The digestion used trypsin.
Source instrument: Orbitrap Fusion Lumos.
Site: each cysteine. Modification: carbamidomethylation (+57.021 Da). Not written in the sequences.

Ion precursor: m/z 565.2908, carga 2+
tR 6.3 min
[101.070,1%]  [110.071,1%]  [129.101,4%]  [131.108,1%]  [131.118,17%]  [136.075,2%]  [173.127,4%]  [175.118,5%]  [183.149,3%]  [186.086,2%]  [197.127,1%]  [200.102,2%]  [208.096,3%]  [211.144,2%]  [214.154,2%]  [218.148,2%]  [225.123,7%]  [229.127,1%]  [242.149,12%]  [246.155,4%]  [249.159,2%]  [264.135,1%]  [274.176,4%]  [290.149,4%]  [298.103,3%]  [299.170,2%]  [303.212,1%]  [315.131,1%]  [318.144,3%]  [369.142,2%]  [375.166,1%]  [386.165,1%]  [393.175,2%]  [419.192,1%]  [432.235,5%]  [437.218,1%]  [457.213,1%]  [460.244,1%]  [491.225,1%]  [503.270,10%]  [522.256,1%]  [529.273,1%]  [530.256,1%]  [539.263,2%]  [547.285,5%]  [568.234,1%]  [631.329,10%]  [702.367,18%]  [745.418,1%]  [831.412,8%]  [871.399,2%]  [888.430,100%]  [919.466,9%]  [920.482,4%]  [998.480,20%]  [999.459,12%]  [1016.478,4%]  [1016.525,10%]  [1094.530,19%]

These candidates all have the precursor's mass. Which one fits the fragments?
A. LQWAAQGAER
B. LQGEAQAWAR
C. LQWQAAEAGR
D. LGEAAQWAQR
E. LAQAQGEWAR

Candidate B, LQGEAQAWAR. Matched ions (b and y): 4 for A, 11 for B, 4 for C, 2 for D and 4 for E.

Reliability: near certain, 99%
Identified fragments: 101.07 [imm Q] | 175.12 [y1] | 186.09 [internal QG] | 200.10 [internal AQ] | 214.15 [a2] | 225.12 [b2-NH3] | 229.13 [y2-NH3] | 242.15 [b2] | 246.16 [y2] | 299.17 [b3] | 315.13 [internal QGE] | 386.17 [internal QGEA] | 432.24 [y3] | 503.27 [y4] | 631.33 [y5] | 702.37 [y6] | 831.41 [y7] | 871.40 [y8-NH3] | 888.43 [y8] | 998.48 [y9-H2O] | 999.46 [y9-NH3] | 1016.48 [y9]